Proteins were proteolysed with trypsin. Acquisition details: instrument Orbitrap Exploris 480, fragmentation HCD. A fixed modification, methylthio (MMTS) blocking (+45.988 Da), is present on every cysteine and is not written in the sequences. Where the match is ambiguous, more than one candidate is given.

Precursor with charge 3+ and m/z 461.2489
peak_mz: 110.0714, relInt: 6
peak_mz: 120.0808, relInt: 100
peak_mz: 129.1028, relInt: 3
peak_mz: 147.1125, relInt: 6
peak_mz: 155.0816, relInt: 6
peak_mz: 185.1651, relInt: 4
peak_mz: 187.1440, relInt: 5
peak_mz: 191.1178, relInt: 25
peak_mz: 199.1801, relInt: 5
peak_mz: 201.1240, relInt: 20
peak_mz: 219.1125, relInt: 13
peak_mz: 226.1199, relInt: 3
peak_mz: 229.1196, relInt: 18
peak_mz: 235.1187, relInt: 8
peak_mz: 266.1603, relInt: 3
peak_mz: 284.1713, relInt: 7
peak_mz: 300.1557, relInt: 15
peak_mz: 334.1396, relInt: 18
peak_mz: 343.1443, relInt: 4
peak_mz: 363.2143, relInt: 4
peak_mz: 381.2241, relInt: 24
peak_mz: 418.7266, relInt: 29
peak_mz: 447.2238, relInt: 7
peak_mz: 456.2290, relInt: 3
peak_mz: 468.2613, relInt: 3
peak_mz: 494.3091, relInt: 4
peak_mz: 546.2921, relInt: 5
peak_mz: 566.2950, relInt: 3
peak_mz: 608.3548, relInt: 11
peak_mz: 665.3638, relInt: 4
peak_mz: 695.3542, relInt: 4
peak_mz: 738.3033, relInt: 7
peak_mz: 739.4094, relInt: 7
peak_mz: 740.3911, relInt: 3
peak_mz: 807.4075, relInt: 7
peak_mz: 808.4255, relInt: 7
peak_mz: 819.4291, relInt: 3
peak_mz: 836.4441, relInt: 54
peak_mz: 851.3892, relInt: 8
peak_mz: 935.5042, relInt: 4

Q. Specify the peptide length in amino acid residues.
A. The peptide has 12 residues.

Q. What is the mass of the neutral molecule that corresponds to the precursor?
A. 1380.725 Da, obtained as 3 × (m/z − 1.00728).

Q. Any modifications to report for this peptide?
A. No, none.

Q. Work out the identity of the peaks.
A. [(147.1125, "y1 +K"), (284.1713, "y2 +H"), (381.2241, "y3 +P"), (191.1178, "y3 2+"), (494.3091, "y4 +L"), (608.3548, "y5 +N"), (836.4441, "y7 +PM"), (418.7266, "y7 2+"), (935.5042, "y8 +V"), (468.2613, "y8 2+"), (219.1125, "b2 +FA"), (334.1396, "b3 +D"), (447.2238, "b4 +I"), (546.2921, "b5 +V"), (129.1028, "y1-H2O"), (266.1603, "y2-H2O"), (363.2143, "y3-H2O"), (201.1240, "int DI-CO"), (229.1196, "int DI"), (235.1187, "int PH"), (300.1557, "int ADI"), (343.1443, "int PMN"), (456.2290, "int PMNL"), (110.0714, "immonium H"), (120.0808, "immonium F")]

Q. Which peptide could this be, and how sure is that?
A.
1. FADIVPMNLPHK: 99%

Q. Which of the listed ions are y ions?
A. y1, y2, y3, y4, y5, y7 and y8.

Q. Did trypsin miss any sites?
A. There are none.

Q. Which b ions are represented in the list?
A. b2, b3, b4 and b5.